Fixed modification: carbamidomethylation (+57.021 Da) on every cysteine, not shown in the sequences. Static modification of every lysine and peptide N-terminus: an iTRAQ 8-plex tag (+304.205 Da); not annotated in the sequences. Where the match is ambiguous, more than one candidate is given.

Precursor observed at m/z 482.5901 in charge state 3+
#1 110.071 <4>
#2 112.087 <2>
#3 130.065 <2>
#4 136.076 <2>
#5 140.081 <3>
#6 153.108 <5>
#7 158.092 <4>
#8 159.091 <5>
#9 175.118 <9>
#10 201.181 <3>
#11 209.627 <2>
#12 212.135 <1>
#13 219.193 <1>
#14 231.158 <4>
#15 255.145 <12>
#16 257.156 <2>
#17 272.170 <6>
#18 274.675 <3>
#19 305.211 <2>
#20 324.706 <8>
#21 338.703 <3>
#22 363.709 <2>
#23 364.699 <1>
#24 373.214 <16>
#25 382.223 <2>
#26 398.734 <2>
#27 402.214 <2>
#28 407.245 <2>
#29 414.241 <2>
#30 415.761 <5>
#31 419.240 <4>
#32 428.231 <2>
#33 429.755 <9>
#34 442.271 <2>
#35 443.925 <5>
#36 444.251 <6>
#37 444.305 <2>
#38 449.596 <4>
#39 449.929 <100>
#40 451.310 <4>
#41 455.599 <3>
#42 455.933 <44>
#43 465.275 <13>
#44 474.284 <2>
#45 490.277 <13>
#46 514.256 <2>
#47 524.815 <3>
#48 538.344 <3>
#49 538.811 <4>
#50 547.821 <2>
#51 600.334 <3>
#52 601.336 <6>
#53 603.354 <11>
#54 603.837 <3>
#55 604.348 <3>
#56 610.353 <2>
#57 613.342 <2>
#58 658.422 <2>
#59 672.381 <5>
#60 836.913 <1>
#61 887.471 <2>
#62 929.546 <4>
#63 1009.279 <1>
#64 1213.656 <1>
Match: RSQS[Phospho]LAFPR
Estimated probability: 0.99
Competing matches: none close
Formula: C53[13C]7H101N19[15N]O19P; Mass error: -0.7 ppm; Share of listed intensity explained: 59%; Protein match: non-specific serine/threonine protein kinase (PHATRDRAFT_44947, B7FW74); Position in protein: 139-147; Organism: Phaeodactylum tricornutum
What each peak is:
ion	m/z
y1	175.118
y2	272.170
y3	419.240
y4	490.277
y5	603.354
b1(2+)	231.158
b2(2+)	274.675
b3(2+)	338.703
b6(2+)	514.256
y1-NH3	158.092
y2-NH3	255.145
y3-NH3	402.214
y6-H3PO4	672.381
y8-H3PO4	887.471
b4-H3PO4(2+)	373.214
b5-H3PO4(2+)	429.755
b6-H3PO4	929.546
b6-H3PO4(2+)	465.275
b7-H3PO4(2+)	538.811
precursor-H3PO4(3+)	449.929
immonium R-NH3	112.087
whole tag	305.211

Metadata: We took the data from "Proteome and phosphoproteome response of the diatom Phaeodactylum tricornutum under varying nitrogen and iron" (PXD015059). Sample: Phaeodactylum tricornutum. Conditions of this sample: material: cells. The peptides result from digestion with trypsin. MS used: LTQ Orbitrap Velos.